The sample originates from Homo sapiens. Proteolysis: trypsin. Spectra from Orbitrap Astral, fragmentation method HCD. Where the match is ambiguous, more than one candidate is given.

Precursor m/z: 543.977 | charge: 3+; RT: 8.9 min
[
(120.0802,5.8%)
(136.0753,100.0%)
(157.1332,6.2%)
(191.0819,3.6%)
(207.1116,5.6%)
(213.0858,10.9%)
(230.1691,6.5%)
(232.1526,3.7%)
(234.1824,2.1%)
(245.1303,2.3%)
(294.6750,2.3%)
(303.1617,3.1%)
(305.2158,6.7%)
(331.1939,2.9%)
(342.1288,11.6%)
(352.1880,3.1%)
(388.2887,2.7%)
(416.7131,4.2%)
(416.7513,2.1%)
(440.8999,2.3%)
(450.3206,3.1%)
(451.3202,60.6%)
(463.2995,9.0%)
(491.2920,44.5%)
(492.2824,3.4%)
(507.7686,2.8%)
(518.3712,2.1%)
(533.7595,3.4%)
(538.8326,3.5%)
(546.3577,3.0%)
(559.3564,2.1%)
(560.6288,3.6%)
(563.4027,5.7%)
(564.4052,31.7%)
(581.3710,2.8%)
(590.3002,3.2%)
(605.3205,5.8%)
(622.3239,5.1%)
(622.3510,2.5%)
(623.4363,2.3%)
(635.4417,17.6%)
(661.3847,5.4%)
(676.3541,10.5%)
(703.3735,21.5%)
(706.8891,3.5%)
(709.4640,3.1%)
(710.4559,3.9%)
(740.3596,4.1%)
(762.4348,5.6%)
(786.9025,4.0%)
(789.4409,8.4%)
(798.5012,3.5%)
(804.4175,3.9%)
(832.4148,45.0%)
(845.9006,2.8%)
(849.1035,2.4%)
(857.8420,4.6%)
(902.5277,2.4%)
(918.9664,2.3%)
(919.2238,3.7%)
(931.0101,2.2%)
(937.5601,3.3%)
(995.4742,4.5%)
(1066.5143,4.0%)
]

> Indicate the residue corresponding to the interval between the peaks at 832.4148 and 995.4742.
Subtraction gives 163.0594, which matches the residue mass of tyrosine (Y) (163.0633).

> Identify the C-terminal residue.
K, that is, lysine.

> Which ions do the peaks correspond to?
451.3202: y1
564.4052: y2
635.4417: y3
798.5012: y4
491.2920: b1
703.3735: b3
832.4148: b4
995.4742: b5
1066.5143: b6
463.2995: a1
804.4175: a4
213.0858: internal-PD
342.1288: internal-PDE
136.0753: Y immonium
305.2158: cleaved tag

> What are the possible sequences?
{"(tmtpro)-WPDEYALK(tmtpro)": "very strong, 99%"}

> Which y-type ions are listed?
y1, y2, y3 and y4.